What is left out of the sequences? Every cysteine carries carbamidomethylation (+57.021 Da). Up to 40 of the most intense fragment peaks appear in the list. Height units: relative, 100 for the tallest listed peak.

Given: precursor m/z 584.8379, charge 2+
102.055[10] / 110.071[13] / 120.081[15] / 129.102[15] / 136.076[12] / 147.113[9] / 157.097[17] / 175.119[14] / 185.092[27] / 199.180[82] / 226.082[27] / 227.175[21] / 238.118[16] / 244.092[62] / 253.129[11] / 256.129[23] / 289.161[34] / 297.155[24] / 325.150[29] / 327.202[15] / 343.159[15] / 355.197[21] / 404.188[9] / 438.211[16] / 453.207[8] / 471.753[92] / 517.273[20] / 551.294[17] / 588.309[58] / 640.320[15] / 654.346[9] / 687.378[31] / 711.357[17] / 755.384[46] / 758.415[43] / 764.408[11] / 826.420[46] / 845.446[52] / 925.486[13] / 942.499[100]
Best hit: LIPSAVALDNR (very high)
Mods: none
Share of listed intensity explained: 59%
Observed mass: 1167.661 Da
Order taken from the database: none
Peak assignments: y(1) +R = 175.12 | y(2) +N = 289.16 | y(3) +D = 404.19 | y(4) +L = 517.27 | y(5) +A = 588.31 | y(6) +V = 687.38 | y(7) +A = 758.42 | y(8) +S = 845.45 | y(9) +P = 942.50 | y(9)(2+) = 471.75 | b(2) +LI = 227.18 | a(2) = 199.18 | int(PS-28) = 157.10 | int(PS) = 185.09 | int(PSA-18) = 238.12 | int(PSA) = 256.13 | int(PSAV) = 355.20
Likely co-fragmented peptide: ENVAGFIANHP/2 at m/z 584.79, with b(2) = 244.09 | y(2) = 253.13 | b(3) = 343.16 | y(4) = 438.21 | y(5) = 551.29 | y(7) = 755.38 | y(8) = 826.42 | y(9) = 925.49

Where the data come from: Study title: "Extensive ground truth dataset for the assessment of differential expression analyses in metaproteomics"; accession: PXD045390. Digestion was done with trypsin. Acquired on Orbitrap Exploris 480 with HCD.